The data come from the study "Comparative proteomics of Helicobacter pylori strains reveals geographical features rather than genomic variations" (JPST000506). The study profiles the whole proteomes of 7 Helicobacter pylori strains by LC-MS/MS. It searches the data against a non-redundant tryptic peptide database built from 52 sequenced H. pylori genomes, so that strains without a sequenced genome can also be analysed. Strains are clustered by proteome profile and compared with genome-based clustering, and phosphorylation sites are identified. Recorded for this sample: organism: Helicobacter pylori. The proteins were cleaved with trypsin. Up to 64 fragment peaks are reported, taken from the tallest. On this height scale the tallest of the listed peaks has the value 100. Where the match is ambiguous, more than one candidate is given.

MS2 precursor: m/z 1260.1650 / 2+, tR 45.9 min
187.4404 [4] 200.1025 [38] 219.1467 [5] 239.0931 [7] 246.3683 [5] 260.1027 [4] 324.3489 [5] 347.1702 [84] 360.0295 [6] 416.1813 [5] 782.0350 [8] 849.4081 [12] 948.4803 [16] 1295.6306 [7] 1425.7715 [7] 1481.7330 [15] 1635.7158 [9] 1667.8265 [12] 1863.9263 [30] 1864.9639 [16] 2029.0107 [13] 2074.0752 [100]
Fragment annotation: y8+ = 849.41; y9+ +V = 948.48; y12+ +EFA = 1295.63; y14+ +SV = 1481.73; y16+ +SV = 1667.83; y18+ +PV = 1863.93; y20+ +PL = 2074.08; b2+ +AQ = 200.10; b3+ +F = 347.17
Peptide call: AQFVPLPVSVSVEFAVAATDC[Carbamidomethyl]IAK
How sure: 0.90
Theoretical neutral mass: 2518.3141 Da | Precursor error: +0.5 ppm | Explained intensity: 77% | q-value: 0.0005 | Species: Bos taurus | Observed mass: 2518.315 Da